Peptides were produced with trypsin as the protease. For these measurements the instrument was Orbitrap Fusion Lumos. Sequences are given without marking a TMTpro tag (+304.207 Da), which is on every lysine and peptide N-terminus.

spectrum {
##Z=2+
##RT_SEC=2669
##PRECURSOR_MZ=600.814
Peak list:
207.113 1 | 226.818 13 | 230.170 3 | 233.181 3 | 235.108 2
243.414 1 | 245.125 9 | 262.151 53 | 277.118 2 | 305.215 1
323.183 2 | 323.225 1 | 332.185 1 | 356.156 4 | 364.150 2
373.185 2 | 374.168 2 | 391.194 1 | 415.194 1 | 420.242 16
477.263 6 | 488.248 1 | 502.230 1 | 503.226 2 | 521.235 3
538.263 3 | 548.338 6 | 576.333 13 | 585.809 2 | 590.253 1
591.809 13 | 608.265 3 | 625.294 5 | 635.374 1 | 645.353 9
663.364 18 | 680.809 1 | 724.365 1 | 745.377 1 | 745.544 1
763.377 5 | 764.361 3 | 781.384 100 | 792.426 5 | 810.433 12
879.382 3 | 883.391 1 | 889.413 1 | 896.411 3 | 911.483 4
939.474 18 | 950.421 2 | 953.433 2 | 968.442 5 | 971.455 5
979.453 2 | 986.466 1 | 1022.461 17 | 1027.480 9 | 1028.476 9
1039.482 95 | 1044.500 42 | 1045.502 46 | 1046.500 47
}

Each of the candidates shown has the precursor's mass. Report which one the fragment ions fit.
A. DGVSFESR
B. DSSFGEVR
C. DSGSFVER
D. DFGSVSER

Chosen: A (DGVSFESR). How many b and y ions does each candidate match? 12 for A, 3 for B, 3 for C and 4 for D.

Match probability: 99%
Explained peaks:
mz,ion
262.151,y2
391.194,y3
538.263,y4
625.294,y5
724.365,y6
781.384,y7
420.242,b1
477.263,b2
576.333,b3
663.364,b4
810.433,b5
939.474,b6
245.125,y2-NH3
373.185,y3-H2O
374.168,y3-NH3
521.235,y4-NH3
608.265,y5-NH3
763.377,y7-H2O
764.361,y7-NH3
645.353,b4-H2O
792.426,b5-H2O
548.338,a3
635.374,a4
911.483,a6
591.809,precursor-H2O++
207.113,internal SF-CO
235.108,internal SF
277.118,internal FE
364.150,internal SFE
305.215,whole tag